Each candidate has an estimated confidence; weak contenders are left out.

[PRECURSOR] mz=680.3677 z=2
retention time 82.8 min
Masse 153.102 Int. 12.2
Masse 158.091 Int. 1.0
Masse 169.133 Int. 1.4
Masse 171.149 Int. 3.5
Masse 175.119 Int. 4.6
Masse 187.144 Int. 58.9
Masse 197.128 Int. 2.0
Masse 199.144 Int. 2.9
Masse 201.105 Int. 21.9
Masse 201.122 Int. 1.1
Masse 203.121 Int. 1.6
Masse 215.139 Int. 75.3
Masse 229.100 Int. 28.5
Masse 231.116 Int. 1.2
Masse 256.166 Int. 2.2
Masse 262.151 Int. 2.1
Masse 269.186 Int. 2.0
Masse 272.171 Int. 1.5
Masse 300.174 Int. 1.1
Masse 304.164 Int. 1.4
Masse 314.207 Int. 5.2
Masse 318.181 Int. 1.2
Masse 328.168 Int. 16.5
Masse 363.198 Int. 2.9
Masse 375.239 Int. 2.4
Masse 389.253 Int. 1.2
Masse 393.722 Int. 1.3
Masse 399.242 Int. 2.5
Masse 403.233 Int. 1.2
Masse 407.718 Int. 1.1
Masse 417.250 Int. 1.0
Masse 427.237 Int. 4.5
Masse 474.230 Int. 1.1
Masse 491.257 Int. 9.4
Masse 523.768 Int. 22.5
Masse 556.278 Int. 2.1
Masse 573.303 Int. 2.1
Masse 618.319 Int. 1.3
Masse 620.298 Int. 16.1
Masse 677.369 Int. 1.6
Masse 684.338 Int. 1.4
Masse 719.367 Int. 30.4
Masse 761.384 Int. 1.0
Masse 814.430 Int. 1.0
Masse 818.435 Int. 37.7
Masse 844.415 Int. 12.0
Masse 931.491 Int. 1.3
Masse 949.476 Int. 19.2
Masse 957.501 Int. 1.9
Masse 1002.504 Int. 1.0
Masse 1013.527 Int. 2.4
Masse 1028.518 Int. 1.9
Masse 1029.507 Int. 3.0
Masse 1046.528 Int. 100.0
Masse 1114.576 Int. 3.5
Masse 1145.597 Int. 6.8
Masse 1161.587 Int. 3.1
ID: VVGFIPETEVNR
Match probability: 90%
Runners-up: none
Molecular formula: C61H98N16O19
Monoisotopic mass: 1358.7194 Da
Share of listed intensity explained: 7%
Cleavages seen: 6 of 11
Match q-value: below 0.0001
Protein: Efflux transporter, RND family, MFP subunit (SPO2331, Q5LR01)
Taxon: Ruegeria pomeroyi
Order not shown by the fragments: P6-E7, T8-N11
Ions assigned: 158.091 [y1-NH3], 171.149 [a2], 175.119 [y1], 199.144 [b2], 256.166 [b3], 375.239 [a4], 403.233 [b4], 618.319 [y5], 844.415 [y7], 957.501 [y8], 1161.587 [y10]

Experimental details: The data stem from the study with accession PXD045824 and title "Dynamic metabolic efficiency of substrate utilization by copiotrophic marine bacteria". Species listed for the study: Alteromonas macleodii and Ruegeria pomeroyi DSS-3. Recorded for this sample: strain: DSS-3; material: cells; medium: acetate. The digesting enzyme was trypsin. The spectra were recorded on Orbitrap Fusion.